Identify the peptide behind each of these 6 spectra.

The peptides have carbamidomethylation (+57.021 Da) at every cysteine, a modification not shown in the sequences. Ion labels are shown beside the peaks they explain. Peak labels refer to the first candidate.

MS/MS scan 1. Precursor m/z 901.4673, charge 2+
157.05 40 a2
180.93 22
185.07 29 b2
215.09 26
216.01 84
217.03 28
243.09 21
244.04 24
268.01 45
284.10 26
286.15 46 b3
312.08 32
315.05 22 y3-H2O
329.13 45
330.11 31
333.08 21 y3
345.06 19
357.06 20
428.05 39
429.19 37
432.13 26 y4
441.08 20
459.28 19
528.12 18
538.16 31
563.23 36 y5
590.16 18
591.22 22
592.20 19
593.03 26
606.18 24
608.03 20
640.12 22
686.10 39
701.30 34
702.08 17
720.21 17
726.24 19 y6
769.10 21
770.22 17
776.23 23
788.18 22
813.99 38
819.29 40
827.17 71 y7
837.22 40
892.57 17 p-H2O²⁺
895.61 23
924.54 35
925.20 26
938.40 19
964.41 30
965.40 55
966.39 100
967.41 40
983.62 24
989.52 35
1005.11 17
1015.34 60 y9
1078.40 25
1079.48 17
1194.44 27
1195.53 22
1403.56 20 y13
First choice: AITISTSISTTYMVEGK - secure, 99%
Modifications: none
Mass error: +1.2 ppm
Backbone bonds with an ion: 9 of 16
Species: Trichodesmium erythraeum
Precursor neutral mass: 1800.920 Da

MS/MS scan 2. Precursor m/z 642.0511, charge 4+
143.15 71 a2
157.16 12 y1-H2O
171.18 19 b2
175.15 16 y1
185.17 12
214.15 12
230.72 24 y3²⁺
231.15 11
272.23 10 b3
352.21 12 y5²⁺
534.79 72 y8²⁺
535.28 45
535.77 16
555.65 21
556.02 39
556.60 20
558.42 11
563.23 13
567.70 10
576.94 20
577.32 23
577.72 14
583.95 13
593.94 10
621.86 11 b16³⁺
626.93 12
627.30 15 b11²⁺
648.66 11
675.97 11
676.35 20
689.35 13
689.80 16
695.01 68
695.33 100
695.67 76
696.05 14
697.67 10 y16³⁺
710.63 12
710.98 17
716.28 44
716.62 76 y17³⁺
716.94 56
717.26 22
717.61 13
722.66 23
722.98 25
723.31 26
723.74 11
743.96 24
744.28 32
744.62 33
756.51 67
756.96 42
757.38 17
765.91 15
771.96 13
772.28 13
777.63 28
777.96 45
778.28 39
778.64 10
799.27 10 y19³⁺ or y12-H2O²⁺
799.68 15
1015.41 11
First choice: GITM(+15.99)GFVDLM(+15.99)REDHVEQDRER - secure, 99%
Modifications: oxidation on M4 and oxidation on M10
Mass error: +0.2 ppm
Backbone bonds with an ion: 9 of 20
Precursor neutral mass: 2564.175 Da

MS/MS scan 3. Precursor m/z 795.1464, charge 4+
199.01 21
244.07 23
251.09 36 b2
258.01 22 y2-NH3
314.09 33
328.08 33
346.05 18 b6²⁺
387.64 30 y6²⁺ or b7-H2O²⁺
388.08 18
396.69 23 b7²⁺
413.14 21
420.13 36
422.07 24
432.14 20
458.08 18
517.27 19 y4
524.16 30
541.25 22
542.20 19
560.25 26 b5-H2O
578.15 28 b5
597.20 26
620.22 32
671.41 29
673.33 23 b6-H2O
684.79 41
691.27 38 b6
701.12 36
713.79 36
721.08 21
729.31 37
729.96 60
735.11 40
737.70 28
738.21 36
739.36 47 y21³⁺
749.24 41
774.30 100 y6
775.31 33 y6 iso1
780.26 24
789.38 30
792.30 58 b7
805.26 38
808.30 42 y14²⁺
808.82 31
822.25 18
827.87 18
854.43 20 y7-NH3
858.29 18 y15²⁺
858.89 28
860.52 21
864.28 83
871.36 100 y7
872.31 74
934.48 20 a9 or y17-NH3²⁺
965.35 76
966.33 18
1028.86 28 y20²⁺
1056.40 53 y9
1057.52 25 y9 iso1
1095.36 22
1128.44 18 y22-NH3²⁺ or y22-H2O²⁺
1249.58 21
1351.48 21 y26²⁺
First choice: HLPETITIGCGGGGIVGMNEQGKPQELEQK - probable, 90%
Modifications: only the fixed ones
Mass error: -0.9 ppm
Backbone bonds with an ion: 13 of 29
Species: Trichodesmium erythraeum
Precursor neutral mass: 3176.556 Da

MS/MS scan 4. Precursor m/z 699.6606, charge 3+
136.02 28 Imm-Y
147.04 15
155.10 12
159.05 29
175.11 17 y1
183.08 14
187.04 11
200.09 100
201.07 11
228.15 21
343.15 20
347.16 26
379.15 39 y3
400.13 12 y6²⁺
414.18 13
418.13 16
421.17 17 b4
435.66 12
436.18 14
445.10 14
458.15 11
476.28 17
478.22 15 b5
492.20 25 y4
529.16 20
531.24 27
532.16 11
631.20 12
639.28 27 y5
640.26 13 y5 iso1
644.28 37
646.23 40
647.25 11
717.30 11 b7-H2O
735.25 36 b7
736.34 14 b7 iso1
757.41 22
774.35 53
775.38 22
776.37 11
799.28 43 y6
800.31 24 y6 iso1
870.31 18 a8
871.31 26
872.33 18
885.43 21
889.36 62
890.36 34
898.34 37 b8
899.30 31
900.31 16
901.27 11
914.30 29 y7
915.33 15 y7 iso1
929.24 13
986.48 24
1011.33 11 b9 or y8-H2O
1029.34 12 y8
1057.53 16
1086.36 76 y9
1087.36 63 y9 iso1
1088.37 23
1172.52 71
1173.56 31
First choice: ALVHGPCYIGDDCFIGFR - secure, 99%
Modifications: only the fixed ones
Mass error: -0.4 ppm
Backbone bonds with an ion: 12 of 17
Species: Trichodesmium erythraeum
Precursor neutral mass: 2095.960 Da

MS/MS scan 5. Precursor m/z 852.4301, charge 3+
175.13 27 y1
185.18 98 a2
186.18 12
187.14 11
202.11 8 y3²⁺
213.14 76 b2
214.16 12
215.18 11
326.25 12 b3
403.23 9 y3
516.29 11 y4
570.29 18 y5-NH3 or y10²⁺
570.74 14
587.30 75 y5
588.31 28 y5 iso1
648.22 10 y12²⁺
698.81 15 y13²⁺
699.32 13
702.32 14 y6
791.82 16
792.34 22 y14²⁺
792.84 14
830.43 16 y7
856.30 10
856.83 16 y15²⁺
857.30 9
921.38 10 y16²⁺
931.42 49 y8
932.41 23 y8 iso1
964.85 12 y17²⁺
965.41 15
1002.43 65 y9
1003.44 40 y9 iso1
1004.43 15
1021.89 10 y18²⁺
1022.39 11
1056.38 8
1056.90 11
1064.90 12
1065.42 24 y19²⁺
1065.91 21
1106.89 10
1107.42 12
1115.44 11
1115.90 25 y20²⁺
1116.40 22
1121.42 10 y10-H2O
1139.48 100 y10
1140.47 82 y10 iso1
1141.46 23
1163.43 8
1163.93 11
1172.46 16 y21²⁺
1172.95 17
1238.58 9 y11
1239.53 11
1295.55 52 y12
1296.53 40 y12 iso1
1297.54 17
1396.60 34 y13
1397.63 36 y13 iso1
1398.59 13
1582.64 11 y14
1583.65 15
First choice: VILTSNSEEWTGVHATQDALLDR - secure, 99%
Modifications: none
Mass error: +0.8 ppm
Backbone bonds with an ion: 20 of 22
Precursor neutral mass: 2554.268 Da

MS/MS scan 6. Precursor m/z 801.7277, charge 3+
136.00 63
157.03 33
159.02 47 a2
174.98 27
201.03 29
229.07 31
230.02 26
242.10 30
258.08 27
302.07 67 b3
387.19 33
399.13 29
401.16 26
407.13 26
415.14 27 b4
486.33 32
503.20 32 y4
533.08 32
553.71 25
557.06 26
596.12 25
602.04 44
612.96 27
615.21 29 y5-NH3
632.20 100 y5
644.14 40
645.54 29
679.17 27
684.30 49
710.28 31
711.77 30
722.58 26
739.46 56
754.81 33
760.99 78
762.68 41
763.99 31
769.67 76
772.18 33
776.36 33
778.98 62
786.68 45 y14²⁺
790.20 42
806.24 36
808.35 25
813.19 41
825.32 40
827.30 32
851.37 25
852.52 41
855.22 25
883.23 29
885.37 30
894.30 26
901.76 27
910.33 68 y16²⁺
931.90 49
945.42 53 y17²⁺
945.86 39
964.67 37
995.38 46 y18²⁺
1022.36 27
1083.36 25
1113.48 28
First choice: GEDIVAFVSLEGGREPDENLEK - probable, 90%
Modifications: none
Mass error: +0.5 ppm
Backbone bonds with an ion: 7 of 21
Species: Trichodesmium erythraeum
Precursor neutral mass: 2402.161 Da

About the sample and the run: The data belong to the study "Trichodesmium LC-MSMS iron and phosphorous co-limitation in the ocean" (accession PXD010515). Organism of origin: Trichodesmium erythraeum IMS101. Sample details: strain: IMS101. Enzyme used for proteolysis: trypsin. Data were collected on Orbitrap Fusion. Low-resolution MS/MS; allow 0.5 m/z on fragment masses.